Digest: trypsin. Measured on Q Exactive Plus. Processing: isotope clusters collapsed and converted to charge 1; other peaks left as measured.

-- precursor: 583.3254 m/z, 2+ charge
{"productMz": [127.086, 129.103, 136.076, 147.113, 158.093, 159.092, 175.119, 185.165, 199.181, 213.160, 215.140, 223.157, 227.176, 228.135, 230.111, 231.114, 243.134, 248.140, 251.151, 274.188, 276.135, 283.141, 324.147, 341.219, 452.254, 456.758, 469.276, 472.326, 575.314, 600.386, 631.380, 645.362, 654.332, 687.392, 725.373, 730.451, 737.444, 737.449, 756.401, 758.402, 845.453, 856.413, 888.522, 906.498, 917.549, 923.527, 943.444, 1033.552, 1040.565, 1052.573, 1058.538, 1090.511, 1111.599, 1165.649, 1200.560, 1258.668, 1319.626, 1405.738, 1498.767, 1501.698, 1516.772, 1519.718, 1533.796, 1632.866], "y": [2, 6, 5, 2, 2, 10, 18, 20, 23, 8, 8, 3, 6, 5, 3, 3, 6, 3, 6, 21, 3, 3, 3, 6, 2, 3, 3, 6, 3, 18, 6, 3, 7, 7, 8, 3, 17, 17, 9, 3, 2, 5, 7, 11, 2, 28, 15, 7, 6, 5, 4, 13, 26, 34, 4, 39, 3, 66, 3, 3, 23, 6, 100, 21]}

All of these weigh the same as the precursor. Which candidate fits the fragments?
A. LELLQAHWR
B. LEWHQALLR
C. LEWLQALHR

The answer is B, LEWHQALLR.

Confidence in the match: 99%
Marked peaks:
158.093: y1-NH3
159.092: imm W
175.119: y1
215.140: a2
243.134: b2
472.326: y4
600.386: y5
737.444: y6
906.498: y7-NH3
923.527: y7
1052.573: y8
1165.649: precursor